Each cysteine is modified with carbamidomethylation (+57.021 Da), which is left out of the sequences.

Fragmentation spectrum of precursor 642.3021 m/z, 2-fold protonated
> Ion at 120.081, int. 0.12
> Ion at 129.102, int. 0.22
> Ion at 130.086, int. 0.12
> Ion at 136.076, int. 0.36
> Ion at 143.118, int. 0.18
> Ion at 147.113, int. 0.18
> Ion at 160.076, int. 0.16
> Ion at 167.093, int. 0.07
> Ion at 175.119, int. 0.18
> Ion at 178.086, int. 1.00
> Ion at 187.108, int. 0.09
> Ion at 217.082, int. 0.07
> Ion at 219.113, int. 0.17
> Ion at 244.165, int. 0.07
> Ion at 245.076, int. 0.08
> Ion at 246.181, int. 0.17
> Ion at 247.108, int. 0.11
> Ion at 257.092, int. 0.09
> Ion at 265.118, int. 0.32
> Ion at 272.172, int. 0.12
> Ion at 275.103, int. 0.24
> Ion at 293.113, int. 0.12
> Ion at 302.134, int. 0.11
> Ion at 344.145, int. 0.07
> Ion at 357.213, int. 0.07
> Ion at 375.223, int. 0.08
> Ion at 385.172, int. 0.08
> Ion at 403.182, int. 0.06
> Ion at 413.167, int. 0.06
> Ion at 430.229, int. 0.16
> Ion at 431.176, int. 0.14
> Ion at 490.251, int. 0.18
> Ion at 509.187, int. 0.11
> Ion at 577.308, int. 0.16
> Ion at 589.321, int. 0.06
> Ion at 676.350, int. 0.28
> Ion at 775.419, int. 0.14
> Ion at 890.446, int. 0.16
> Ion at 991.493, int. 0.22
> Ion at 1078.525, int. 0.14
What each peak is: 129.10 is y(1)-H2O, 130.09 is y(1)-NH3, 136.08 is immonium Y, 147.11 is y(1), 178.09 is a(1), 187.11 is internal VS, 217.08 is internal TD, 245.08 is internal DE, 246.18 is y(2), 265.12 is a(2), 275.10 is b(2)-H2O, 293.11 is b(2), 302.13 is internal DVS, 344.15 is internal VDE, 357.21 is y(3)-H2O, 375.22 is y(3), 403.18 is internal STDV, 431.18 is internal SVDE, 490.25 is y(4), 509.19 is b(4), 589.32 is y(5), 676.35 is y(6), 775.42 is y(7), 890.45 is y(8), 991.49 is y(9), 1078.53 is y(10)
First choice: [Acetyl]-YSTDVSVDEVK
Reliability: high, 99%
Modified residues: acetylation on the N-terminus | Elemental formula: C55H86N12O23 | Calculated mass: 1282.5929 Da | Precursor error: -2.5 ppm | Explained intensity: 73% | Measured neutral mass: 1282.590 Da | Order taken from the database: none

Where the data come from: The sample was sourced from Homo sapiens. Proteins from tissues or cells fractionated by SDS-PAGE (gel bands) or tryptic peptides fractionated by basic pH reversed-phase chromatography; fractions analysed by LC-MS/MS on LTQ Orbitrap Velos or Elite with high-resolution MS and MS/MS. Recorded for this sample: clinical group: histologically normal; time: adult; material: frontal cortex; extract: SDS-PAGE gel protein fractionation; method: gel fractionation, LTQ Orbitrap Elite; fraction: 14. Enzymatic digestion was performed using trypsin. Fragmentation mode: HCD.